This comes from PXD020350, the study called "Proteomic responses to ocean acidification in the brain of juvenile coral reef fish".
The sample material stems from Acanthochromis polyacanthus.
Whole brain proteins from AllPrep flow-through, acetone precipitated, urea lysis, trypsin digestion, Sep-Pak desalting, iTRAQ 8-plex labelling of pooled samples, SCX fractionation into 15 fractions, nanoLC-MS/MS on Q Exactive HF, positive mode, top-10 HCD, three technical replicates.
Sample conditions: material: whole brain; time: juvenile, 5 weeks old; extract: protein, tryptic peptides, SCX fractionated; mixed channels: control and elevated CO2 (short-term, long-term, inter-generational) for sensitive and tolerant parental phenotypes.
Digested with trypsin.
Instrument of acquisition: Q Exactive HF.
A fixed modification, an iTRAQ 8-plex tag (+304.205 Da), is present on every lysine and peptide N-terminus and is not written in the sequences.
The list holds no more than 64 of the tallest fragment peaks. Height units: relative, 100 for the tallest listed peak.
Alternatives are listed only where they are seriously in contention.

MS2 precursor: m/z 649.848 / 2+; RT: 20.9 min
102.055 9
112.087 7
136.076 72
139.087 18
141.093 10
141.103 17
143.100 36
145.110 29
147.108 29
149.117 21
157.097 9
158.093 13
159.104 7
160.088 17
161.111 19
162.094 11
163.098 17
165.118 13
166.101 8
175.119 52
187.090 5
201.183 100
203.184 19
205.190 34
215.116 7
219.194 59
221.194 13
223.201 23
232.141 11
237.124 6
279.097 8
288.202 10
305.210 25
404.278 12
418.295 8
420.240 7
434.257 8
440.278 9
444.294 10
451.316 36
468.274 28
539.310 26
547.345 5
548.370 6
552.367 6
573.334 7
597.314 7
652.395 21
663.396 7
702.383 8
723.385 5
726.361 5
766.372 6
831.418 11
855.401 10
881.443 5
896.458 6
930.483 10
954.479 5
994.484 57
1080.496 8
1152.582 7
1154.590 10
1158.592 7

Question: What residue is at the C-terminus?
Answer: R, arginine.

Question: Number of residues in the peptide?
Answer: 8 residues long.

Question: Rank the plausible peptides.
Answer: YEEEVLGR
Assignment confidence: 0.99
Runners-up: none in contention

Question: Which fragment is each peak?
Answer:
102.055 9 Imm-E
112.087 7 Imm-R-17
136.076 72 Imm-Y
139.087 18 none
141.093 10 none
141.103 17 none
143.100 36 none
145.110 29 none
147.108 29 none
149.117 21 none
157.097 9 none
158.093 13 y1-17
159.104 7 none
160.088 17 none
161.111 19 none
162.094 11 none
163.098 17 none
165.118 13 none
166.101 8 none
175.119 52 y1
187.090 5 none
201.183 100 none
203.184 19 none
205.190 34 none
215.116 7 y2-17
219.194 59 none
221.194 13 none
223.201 23 none
232.141 11 y2
237.124 6 none
279.097 8 none
288.202 10 none
305.210 25 tag ion
404.278 12 none
418.295 8 none
420.240 7 none
434.257 8 none
440.278 9 a1
444.294 10 y4
451.316 36 none
468.274 28 b1
539.310 26 none
547.345 5 none
548.370 6 none
552.367 6 none
573.334 7 y5
597.314 7 b2
652.395 21 none
663.396 7 none
702.383 8 y6
723.385 5 none
726.361 5 b3
766.372 6 none
831.418 11 y7
855.401 10 b4
881.443 5 none
896.458 6 none
930.483 10 none
954.479 5 b5
994.484 57 none
1080.496 8 none
1152.582 7 none
1154.590 10 none
1158.592 7 none